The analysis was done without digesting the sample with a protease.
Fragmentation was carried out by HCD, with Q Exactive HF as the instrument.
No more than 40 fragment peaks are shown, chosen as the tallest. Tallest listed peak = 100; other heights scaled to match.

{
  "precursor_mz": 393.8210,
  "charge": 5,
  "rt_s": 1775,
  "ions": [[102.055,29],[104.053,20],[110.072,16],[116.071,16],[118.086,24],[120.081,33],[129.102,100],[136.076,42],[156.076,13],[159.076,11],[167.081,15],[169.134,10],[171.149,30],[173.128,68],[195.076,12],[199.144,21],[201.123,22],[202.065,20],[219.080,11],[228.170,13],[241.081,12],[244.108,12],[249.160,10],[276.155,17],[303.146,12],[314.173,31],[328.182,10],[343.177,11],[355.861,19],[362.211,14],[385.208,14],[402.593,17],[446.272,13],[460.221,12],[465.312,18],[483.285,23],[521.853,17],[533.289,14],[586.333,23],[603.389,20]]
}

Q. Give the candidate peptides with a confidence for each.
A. VVDADEMYLKGKLVKKE
Confidence in the match: confident, 99%

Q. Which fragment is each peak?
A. 102.055 Imm-E, 104.053 Imm-M, 136.076 Imm-Y, 171.149 a2, 199.144 b2, 276.155 y2, 314.173 b3, 385.208 b4, 402.593 y10+++, 446.272 y11+++, 465.312 y8++, 521.853 y9++, 603.389 y10++

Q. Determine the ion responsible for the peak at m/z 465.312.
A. The peak at m/z 465.312 comes from y8++, that is, the last 8 residues (KGKLVKKE), charge 2+.